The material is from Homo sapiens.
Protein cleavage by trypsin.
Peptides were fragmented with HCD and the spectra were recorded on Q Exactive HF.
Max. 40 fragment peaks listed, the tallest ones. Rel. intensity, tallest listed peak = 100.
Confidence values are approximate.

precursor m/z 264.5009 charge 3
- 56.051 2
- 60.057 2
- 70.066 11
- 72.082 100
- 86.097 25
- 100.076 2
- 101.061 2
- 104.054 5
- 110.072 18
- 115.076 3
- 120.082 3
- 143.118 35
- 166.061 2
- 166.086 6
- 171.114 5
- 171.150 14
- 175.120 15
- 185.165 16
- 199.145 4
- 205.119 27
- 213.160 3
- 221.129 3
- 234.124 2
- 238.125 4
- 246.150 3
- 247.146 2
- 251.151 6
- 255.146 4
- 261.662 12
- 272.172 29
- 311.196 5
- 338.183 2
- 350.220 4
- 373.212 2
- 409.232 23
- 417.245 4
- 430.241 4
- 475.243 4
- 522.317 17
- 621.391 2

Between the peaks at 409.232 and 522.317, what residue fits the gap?
The interval measures 113.085 and matches leucine or isoleucine (L/I), residue mass 113.084.

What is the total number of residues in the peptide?
Number of residues: 7.

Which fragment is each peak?
y1 +R at 175.12, y2 +P at 272.17, y3 +H at 409.23, y3^2 at 205.12, y4 +L at 522.32, y4^2 at 261.66, y5^2 +V at 311.20, b2 +AV at 171.11, y2-NH3 at 255.15, a2 at 143.12, int VV-CO at 171.15, int VL-CO at 185.17, int VV at 199.15, int VL at 213.16, int LH at 251.15, int VLH at 350.22, imm(P) at 70.07, imm(V) at 72.08, imm(L/I) at 86.10, imm(H) at 110.07

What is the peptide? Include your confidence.
AVVLHPR
Chance of being right: 0.99

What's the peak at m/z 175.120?
The m/z 175.120 peak is y1, meaning the last residue (R), charge 1+.